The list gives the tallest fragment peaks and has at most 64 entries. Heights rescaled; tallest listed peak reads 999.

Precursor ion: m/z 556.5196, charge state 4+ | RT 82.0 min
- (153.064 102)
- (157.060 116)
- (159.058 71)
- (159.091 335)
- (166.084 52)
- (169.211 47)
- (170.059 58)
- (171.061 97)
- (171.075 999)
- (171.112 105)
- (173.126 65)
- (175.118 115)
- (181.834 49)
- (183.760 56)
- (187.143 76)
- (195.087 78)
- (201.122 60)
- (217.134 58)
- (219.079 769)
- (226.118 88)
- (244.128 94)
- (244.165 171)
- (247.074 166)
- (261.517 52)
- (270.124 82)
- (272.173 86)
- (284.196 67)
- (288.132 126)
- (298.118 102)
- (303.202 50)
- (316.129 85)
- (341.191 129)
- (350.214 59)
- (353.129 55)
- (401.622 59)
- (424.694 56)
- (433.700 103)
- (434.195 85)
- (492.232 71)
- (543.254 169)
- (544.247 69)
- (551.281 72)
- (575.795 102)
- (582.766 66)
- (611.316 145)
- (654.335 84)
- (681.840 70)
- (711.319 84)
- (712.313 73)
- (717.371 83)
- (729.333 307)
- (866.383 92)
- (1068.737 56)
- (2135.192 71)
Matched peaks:
159.09  imm(W)
219.08  a2
247.07  b2
284.20  LGI internal
341.19  y3
424.69  y7-H2O(2+)
433.70  y7(2+)
543.25  y5
711.32  y6-H2O
712.31  y6-NH3
729.33  y6
866.38  y7
Candidate: DMEWLDKGVLGIHWSDGHK - 0.90
Modified residues: none; Chemical formula: C100H147N27O29S; Explained intensity: 35%; Protein: Gamma-butyrobetaine hydroxylase-like N-terminal domain-containing protein (NITMOv2_3423, A0A0K2GFS4); Organism: Nitrospira moscoviensis

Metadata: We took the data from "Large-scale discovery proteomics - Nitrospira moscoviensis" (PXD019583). Sample species: Nitrospira moscoviensis. The sample: run type: fraction series; strain: M-1; genome: NZ_CP011801.1; material: cells; medium: NOB mineral salts medium with nitrite; setting: membrane bioreactor, steady state; extract: soluble protein fraction, high pH reversed-phase fractionated; fraction: high pH fraction 6. Digested with trypsin. Instrument of acquisition: Q Exactive.